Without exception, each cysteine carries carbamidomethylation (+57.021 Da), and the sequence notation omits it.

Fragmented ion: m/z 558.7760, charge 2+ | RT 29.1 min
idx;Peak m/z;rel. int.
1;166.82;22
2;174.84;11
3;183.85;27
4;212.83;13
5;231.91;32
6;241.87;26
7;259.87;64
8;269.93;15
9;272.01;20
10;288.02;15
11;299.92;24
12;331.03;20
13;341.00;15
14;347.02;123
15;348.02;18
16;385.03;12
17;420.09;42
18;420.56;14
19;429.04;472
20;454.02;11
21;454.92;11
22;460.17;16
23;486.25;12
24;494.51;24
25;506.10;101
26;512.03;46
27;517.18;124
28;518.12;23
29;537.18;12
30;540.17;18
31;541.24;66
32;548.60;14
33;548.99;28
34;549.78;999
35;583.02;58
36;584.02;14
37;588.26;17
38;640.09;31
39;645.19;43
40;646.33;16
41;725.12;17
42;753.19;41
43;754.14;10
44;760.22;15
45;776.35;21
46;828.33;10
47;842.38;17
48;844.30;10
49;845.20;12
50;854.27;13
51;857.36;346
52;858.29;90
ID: QMPDGAGITAR
Confidence: 99%
PTMs: none; Chemical formula: C45H77N15O16S; Precursor mass error: -1.7 ppm; Share of listed intensity explained: 80%; Backbone bonds with an ion: 5 of 10; Precursor neutral mass: 1115.537 Da; Order not fixed by the main ion series: P3-D4, G5-A6, G7-I8, T9-R11
Annotated peaks: 231.91 (a2) | 241.87 (b2-H2O) | 259.87 (b2) | 347.02 (y3) | 420.09 (y9-H2O++) | 429.04 (y9++) | 494.51 (y10++) | 512.03 (b5-NH3) | 517.18 (y5) | 518.12 (y5 iso1) | 549.78 (p-H2O++) | 583.02 (b6-NH3) | 584.02 (b6-NH3 iso1) | 640.09 (b7-NH3) | 645.19 (y7) | 646.33 (y7 iso1) | 753.19 (b8-NH3) | 754.14 (b8-NH3 iso1) | 857.36 (y9) | 858.29 (y9 iso1)

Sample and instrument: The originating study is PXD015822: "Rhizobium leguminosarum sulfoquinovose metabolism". Organism of origin: Rhizobium cf. leguminosarum. Sample conditions: material: whole cell lysate; treatment: sulfoquinovose. The peptides result from digestion with trypsin. Fragmentation: CID; instrument: LTQ Orbitrap Elite. The fragment scans are low resolution (about ±0.5 m/z).